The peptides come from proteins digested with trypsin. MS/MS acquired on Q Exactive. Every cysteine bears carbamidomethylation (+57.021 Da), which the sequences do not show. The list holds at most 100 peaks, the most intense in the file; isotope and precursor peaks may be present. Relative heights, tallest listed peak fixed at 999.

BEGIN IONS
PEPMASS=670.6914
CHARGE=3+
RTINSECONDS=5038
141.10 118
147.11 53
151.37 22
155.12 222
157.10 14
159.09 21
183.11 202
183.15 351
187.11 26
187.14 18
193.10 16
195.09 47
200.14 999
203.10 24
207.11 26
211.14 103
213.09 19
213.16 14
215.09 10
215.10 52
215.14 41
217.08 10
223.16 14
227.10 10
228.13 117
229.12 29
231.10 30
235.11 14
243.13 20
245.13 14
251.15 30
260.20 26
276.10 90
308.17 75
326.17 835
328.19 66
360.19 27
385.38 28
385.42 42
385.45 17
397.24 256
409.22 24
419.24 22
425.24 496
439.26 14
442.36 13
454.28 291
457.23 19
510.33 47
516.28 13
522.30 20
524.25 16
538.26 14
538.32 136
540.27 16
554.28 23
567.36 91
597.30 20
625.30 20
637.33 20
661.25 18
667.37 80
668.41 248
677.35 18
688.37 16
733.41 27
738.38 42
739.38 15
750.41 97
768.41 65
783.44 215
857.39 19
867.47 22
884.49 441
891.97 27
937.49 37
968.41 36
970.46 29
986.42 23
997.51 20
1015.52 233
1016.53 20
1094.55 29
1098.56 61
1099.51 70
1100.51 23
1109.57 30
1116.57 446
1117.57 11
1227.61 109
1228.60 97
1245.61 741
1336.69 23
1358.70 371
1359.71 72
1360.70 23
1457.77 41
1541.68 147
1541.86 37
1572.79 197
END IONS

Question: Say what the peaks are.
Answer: y1 +K at 147.11; y2 +L at 260.20; y4 +GH at 454.28; y5 +I at 567.36; y6 +T at 668.41; y7 +D at 783.44; y8 +T at 884.49; y9 +M at 1015.52; y10 +T at 1116.57; y11 +E at 1245.61; y12 +I at 1358.70; y13 +V at 1457.77; y14 +D at 1572.79; y16++ +PI at 891.97; b2 +NI at 228.13; y9-H2O at 997.51; y10-H2O at 1098.56; a2 at 200.14; int(IP-CO) at 183.15; int(DV-CO) at 187.11; int(TI-CO) at 187.14; int(GH) at 195.09; int(ET-CO) at 203.10; int(IP) at 211.14; int(ET-H2O) at 213.09; int(VI) at 213.16; int(DV) at 215.10; int(TI) at 215.14; int(TD) at 217.08; int(HL-CO) at 223.16; int(ID) at 229.12; int(ET) at 231.10; int(IE) at 243.13; int(HL) at 251.15; int(IGH) at 308.17; int(PID) at 326.17; int(IDV) at 328.19; int(TIGH) at 409.22; int(PIDV) at 425.24; int(DVIE) at 457.23; int(PIDVI) at 538.32; int(PIDVIE) at 667.37; y9 iso1 at 1016.53; y10 iso1 at 1117.57; y12 iso1 at 1359.71; y12 iso2 at 1360.70

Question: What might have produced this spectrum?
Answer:
  NIPIDVIETMTDTIGHLK, 99%

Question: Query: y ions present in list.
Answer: y1, y2, y4, y5, y6, y7, y8, y9, y10, y11, y12, y13, y14 and y16.

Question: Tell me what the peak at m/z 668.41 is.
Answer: The peak at m/z 668.41 belongs to y6, i.e. the last 6 residues (TIGHLK), charge 1+.

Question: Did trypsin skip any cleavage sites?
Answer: No site was missed.